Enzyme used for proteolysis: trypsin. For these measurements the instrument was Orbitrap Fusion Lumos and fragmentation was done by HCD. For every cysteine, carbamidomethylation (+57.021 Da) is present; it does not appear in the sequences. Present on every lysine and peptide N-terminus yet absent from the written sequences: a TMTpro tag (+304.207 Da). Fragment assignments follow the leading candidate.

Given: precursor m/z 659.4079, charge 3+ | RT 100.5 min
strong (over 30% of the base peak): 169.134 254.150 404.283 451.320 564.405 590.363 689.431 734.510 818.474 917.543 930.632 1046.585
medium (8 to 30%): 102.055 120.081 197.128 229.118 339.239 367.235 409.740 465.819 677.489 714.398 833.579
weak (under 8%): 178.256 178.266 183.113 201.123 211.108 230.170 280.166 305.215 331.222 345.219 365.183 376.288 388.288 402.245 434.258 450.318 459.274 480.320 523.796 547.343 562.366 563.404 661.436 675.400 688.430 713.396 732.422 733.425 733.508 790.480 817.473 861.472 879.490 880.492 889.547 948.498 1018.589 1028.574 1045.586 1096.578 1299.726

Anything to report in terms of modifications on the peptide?
No reportable modification.

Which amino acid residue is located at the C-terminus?
K, lysine.

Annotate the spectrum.
mz,ion
451.320,y1
564.405,y2
677.489,y3
734.510,y4
833.579,y5
930.632,y6
465.819,y6^2+
404.283,b1
590.363,b2
689.431,b3
818.474,b4
917.543,b5
1046.585,b6
1299.726,b9
1028.574,b6-H2O
376.288,a1
562.366,a2
661.436,a3
790.480,a4
889.547,a5
1018.589,a6
169.134,PV-CO internal
197.128,PV internal
201.123,VE-CO internal
211.108,VE-H2O internal
229.118,VE internal
254.150,PVG internal
367.235,PVGL internal
480.320,PVGLL internal
102.055,imm E
305.215,whole tag

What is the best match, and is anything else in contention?
* VWVEVEPVGLLK | 0.99
Likely co-fragmented peptide: EIQGFFSFPVDNLR [z=3] - y3 402.245, b2 547.343, b3 675.400, y6 713.396, b4 732.422, b5 879.490